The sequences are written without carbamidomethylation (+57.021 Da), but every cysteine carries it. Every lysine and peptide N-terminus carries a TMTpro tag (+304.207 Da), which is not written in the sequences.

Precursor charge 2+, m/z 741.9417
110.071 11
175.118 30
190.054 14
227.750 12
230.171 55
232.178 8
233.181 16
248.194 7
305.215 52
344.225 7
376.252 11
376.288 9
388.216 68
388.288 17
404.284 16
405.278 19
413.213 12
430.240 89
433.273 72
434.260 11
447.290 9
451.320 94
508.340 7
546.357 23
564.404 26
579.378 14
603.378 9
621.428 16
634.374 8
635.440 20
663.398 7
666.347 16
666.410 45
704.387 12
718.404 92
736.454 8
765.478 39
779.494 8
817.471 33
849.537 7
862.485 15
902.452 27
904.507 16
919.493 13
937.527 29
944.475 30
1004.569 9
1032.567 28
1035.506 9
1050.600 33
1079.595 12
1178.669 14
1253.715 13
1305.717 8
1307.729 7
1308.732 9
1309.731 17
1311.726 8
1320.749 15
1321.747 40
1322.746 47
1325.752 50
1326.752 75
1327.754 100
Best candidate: QLGDVSQK (0.99)
PTMs: only the fixed ones; Chemical formula: C52[13C]14H113N13[15N]4O20; Theoretical neutral mass: 1481.8699 Da; Share of listed intensity explained: 35%; Backbone bonds with an ion: 7 of 7; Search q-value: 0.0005; Protein: Single-stranded DNA-binding protein, mitochondrial (SSBP1, Q04837); Location: 74-81; Protein's organism: Homo sapiens
Explained peaks: 451.320 y1; 579.378 y2; 666.410 y3; 765.478 y4; 937.527 y6; 433.273 b1; 546.357 b2; 603.378 b3; 718.404 b4; 817.471 b5; 904.507 b6; 1032.567 b7; 405.278 a1; 1004.569 a7; 305.215 whole tag

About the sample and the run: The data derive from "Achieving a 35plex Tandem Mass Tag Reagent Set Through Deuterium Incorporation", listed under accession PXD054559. Organism of origin: Homo sapiens. Experimental condition: material: cells. The peptides come from proteins digested with trypsin. Fragmentation = HCD.